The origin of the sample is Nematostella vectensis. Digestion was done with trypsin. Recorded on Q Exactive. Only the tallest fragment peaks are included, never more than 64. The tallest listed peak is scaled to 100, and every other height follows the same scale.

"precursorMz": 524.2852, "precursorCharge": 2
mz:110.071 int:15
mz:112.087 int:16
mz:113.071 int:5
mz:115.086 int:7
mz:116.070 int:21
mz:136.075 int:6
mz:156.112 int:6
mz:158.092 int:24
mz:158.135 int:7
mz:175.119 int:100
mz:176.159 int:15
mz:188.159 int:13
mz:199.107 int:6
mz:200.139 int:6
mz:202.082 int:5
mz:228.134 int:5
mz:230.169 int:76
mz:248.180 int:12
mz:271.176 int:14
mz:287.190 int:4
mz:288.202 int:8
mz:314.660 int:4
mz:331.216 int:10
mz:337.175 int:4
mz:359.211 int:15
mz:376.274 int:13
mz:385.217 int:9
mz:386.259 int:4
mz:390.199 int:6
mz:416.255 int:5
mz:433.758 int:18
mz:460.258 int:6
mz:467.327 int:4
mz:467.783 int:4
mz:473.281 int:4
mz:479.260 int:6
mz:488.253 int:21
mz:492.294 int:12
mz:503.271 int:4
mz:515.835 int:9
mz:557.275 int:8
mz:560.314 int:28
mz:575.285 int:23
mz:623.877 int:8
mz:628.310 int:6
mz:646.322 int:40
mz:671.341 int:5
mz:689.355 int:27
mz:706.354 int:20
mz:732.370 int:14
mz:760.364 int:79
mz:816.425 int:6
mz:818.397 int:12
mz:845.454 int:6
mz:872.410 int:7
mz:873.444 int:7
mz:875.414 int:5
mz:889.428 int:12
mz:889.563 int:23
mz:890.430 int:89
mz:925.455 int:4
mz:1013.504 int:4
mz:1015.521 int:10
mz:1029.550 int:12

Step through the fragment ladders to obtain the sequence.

The uncharged mass of the precursor at m/z 524.2852 (2+) is 1046.556 Da.

y ions: C-terminus first, starting mass water plus a proton (19.018):
y1 175.119: +156.101 = R
y2 288.202: +113.083 = L/I
y4 473.281: +185.079 = a gap that fits A + N, or G + Q (order open)
y5 560.314: +87.033 = S
y6 689.355: +129.041 = E
From the last y ion up to MH+: 358.21 = E with the terminal +229.16

b ladder as read from the N-terminus, with a proton (1.007) as the base:
b1 359.211: +358.204 = E with the terminal +229.16
b2 488.253: +129.042 = E
b3 575.285: +87.032 = S
b4 646.322: +71.037 = A
b5 760.364: +114.042 = N
b6 873.444: +113.080 = L/I
Final b -> MH+ less water: 156.11 = R

The peptide in the match is [TMT6plex]-EESANIR, at 1046.556 Da by calculation. Note that the steps do not separate L from I.

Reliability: very strong, 99%
Identified fragments: 112.087 is immonium R-NH3 | 158.092 is y1-NH3 | 175.119 is y1 | 200.139 is int. NI-CO | 228.134 is int. NI | 230.169 is intact tag | 271.176 is y2-NH3 | 288.202 is y2 | 331.216 is a1 | 359.211 is b1 | 385.217 is y3-NH3 | 460.258 is a2 | 473.281 is y4 | 488.253 is b2 | 557.275 is b3-H2O | 560.314 is y5 | 575.285 is b3 | 628.310 is b4-H2O | 646.322 is b4 | 671.341 is y6-H2O | 689.355 is y6 | 732.370 is a5 | 760.364 is b5 | 845.454 is a6 | 873.444 is b6